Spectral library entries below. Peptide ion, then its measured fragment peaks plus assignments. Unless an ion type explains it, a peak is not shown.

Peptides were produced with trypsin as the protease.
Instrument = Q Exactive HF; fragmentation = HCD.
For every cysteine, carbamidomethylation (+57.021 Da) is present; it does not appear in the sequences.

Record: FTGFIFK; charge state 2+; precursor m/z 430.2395
120.081|100 imm(F)
129.102|17 y1-H2O
130.086|7 y1-NH3
147.113|14 y1
205.097|3 int. GF
221.128|12 a2
294.182|14 y2
306.145|7 b3
318.181|6 int. GFI
611.353|5 y5
712.402|6 y6
Posterior probability: 0.99